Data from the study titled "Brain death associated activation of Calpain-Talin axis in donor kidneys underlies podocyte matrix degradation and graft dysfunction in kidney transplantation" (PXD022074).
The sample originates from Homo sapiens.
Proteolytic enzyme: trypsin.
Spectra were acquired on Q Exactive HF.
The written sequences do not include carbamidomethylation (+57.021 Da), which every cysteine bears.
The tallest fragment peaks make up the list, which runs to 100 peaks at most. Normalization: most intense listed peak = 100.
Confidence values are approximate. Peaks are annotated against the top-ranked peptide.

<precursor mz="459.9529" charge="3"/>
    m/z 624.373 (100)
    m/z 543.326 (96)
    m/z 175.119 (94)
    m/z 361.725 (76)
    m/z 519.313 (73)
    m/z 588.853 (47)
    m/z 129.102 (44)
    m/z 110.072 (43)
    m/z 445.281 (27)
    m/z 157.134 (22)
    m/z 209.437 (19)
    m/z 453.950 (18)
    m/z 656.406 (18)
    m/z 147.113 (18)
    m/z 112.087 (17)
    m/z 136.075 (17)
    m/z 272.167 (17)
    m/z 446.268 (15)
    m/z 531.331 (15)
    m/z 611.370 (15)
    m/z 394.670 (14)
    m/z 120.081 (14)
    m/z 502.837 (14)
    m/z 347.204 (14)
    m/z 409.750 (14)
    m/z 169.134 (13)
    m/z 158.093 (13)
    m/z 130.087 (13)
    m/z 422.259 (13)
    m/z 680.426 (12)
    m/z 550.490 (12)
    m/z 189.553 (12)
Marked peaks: 175.119 [y(1) +R]; 347.204 [y(3) +AT]; 446.268 [y(4) +V]; 543.326 [y(5) +P]; 272.167 [y(5)^2]; 656.406 [y(6) +L]; 519.313 [y(9)^2 +PQR]; 422.259 [y(11)^3 +AR]; 361.725 [b(6)^2]; 158.093 [y(1)-17]; 588.853 [y(10)-17^2]; 624.373 [y(11)-17^2]; 409.750 [b(7)-17^2]; 157.134 [a(2)]; 453.950 [p-18^3]; 112.087 [R-17 immonium]
Best candidate: LARPQRLPVATR [99%]
Explained intensity: 68%; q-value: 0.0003; Protein: 11-beta-hydroxysteroid dehydrogenase type 2 (HSD11B2, P80365); Organism: Homo sapiens; Order not fixed by the main ion series: A2-R3, P4-R6, A10-T11